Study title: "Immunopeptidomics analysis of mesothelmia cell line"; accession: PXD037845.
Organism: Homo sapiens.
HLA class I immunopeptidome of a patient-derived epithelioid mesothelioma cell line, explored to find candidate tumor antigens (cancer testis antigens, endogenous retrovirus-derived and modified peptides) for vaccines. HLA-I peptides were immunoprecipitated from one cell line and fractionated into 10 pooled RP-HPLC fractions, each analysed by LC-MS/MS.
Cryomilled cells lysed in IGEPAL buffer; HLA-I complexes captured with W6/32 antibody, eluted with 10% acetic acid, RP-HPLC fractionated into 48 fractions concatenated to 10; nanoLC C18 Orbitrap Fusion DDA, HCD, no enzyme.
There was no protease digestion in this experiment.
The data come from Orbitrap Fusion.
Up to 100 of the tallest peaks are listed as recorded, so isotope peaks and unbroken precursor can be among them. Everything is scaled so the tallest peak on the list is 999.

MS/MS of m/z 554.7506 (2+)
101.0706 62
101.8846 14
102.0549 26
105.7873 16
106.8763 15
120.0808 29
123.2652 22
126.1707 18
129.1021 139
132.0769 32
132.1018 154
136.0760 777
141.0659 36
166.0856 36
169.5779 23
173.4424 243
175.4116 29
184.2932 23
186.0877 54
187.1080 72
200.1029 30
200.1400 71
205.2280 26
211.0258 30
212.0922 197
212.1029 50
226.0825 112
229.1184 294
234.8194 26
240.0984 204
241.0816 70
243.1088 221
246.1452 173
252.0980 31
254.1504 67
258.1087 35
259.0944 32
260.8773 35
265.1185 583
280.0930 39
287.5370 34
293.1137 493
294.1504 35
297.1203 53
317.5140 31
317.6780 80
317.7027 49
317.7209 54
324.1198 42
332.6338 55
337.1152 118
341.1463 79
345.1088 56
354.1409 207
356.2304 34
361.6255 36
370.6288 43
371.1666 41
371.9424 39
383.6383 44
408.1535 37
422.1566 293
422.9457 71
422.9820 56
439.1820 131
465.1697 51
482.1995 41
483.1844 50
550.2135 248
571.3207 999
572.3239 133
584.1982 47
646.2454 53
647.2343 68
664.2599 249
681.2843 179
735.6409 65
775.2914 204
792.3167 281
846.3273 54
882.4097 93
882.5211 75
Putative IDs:
1) YEEQNQANI | almost certain, 99%
Error: +3.0 ppm
Intensity explained: 51%
Bonds covered: 7 of 8
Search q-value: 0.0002
Source protein: Sodium channel protein type 9 subunit alpha (SCN9A, Q15858)
Position in protein: 405-413
Protein's organism: Homo sapiens
Precursor neutral mass: 1107.487 Da
Order taken from the database: Y1-E2
Peak assignments:
  101.0706 imm. Q
  102.0549 imm. E
  132.1018 y1
  136.0760 imm. Y
  186.0877 internal-AN
  200.1029 internal-QA
  229.1184 y2-NH3
  240.0984 internal-EQ-H2O
  241.0816 internal-EE-H2O
  243.1088 internal-QN
  246.1452 y2
  258.1087 internal-EQ
  259.0944 internal-EE
  265.1185 a2
  293.1137 b2
  371.1666 internal-QNQ
  422.1566 b3
  550.2135 b4
  646.2454 b5-H2O
  647.2343 b5-NH3
  664.2599 b5
  775.2914 b6-NH3
  792.3167 b6
  846.3273 b7-NH3